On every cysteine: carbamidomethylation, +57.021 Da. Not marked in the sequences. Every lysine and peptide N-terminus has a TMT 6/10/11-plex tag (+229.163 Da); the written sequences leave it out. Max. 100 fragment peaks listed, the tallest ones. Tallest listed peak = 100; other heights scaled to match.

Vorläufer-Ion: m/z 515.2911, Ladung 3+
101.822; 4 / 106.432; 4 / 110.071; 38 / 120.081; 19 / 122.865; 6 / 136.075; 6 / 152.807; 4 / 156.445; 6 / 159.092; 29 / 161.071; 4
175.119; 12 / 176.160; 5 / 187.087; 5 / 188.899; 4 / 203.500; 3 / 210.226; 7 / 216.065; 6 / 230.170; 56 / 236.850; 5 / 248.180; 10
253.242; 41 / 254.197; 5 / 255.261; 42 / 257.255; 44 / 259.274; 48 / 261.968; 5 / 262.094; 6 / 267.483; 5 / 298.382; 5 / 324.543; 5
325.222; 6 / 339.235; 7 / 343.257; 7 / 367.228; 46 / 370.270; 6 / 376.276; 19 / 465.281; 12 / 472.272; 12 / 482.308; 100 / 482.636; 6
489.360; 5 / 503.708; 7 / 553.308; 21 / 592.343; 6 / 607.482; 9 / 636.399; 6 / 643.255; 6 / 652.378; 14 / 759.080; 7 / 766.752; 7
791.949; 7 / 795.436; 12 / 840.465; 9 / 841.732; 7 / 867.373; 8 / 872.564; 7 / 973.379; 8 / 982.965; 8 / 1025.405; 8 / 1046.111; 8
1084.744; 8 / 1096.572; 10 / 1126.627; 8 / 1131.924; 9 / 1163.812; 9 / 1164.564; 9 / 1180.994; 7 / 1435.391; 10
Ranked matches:
1. HWVPPTDPPLR	0.98
Mods: only the fixed ones
Formula: C70[13C]4H111N18[15N]O17
Calculated monoisotopic mass: 1542.8510 Da
Precursor error: +0.3 ppm
Explained intensity: 39%
Backbone bonds with an ion: 6 of 10
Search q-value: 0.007
Protein: Uncharacterized protein (MGAL_10B047110, A0A8B6GI71)
Residues whose order the peaks leave open: P5-D7, P8-L10
Peaks accounted for: [(175.12, "y1"), (482.31, "y4"), (795.44, "y7"), (367.23, "b1"), (553.31, "b2"), (652.38, "b3"), (465.28, "y4-NH3"), (339.24, "a1"), (110.07, "imm. H"), (159.09, "imm. W"), (230.17, "intact tag")]

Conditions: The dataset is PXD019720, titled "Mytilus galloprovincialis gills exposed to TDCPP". The biological source of the sample is Mytilus galloprovincialis. Mediterranean mussels were exposed for 7 and 28 days to seawater (control), an acetone solvent control, or 10 µg/L of the flame retardant TDCPP, and their gill proteomes were compared. Gill protein pools from the six treatments were labelled with TMT 6-plex, with one pool per treatment in each of three multiplexed experiments. Each experiment was split into eight high-pH reversed-phase fractions. Sample details: run type: fraction series; material: gills; mixed conditions: control, solvent control (acetone) and TDCPP 10 µg/L at 7 and 28 days; extract: high pH reversed-phase peptide fraction; fraction: fraction 6. Protein cleavage by trypsin. The peptides were measured on LTQ Orbitrap Elite.